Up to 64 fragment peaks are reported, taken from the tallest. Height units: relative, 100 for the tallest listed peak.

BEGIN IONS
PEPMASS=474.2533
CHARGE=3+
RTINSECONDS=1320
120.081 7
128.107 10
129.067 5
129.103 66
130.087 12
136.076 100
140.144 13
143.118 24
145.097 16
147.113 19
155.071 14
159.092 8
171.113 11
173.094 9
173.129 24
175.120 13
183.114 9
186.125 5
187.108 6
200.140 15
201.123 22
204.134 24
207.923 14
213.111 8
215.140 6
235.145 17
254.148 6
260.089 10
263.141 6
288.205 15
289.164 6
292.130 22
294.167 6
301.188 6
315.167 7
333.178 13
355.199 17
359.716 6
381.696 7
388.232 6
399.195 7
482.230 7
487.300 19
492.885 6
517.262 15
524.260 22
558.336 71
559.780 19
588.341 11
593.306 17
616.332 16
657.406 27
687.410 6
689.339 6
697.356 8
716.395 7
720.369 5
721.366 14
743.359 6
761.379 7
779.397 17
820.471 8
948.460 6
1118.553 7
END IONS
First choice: HRPQWGADVAVGK
P(correct): 99%
PTMs: none | Formula: C63H97N21O17 | Calculated monoisotopic mass: 1419.7371 Da | Mass error: +0.7 ppm | Order not fixed by the main ion series: H1-R2, P3-W5, D8-V9
Annotation: 129.103 is y1-H2O | 130.087 is y1-NH3 | 147.113 is y1 | 159.092 is imm W | 186.125 is y2-H2O | 187.108 is y2-NH3 | 204.134 is y2 | 294.167 is b2 | 381.696 is b6++ | 524.260 is b9++ | 559.780 is b10++ | 588.341 is y6 | 716.395 is y8 | 1118.553 is b10

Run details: Proteins were cut into peptides with trypsin. The peptide ions were fragmented by HCD; the mass spectrometer was LTQ Orbitrap Elite.